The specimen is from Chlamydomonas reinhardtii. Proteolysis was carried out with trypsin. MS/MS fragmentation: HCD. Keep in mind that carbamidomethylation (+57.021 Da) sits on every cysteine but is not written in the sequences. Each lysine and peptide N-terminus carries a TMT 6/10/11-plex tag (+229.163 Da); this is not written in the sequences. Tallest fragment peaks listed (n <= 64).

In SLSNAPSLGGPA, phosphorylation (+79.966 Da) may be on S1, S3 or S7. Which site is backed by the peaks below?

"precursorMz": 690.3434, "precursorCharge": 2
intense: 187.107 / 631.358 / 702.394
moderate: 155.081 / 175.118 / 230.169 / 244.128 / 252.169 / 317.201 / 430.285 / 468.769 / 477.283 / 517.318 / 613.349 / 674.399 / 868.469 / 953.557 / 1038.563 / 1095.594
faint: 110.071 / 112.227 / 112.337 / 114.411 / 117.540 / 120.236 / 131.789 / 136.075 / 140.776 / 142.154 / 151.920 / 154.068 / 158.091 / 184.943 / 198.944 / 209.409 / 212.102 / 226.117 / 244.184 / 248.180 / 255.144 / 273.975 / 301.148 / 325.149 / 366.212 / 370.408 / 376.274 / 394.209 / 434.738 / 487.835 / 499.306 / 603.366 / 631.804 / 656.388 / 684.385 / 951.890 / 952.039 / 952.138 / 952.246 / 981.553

The assignment to S7 agrees with b(3) at 517.318, b(4) at 631.358 and b(5) at 702.394, while the assignment to S3 does not. Placement on S7 fits b(2) at 430.285, b(4) at 631.358 and b(5) at 702.394; placement on S1 does not. Answer: S7 (SLSNAPS(ph)LGGPA).

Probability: 99%
Assigned peaks:
- y(2), 187.11
- b(5), 702.39
- b(4), 631.36
- cleaved tag, 230.17
- a(5), 674.40
- internal GP, 155.08
- b(10)-H3PO4, 1095.59
- y(3), 244.13
- b(2), 430.29
- b(3), 517.32
- b(7)-H3PO4, 868.47
- b(1), 317.20
- b(4)-H2O, 613.35
- b(9)-H3PO4, 1038.56
- a(4), 603.37
- internal GGP, 212.10
- b(8)-H3PO4, 981.55
- y(3)-H2O, 226.12
- b(5)-H2O, 684.39
- b(3)-H2O, 499.31
- y(4), 301.15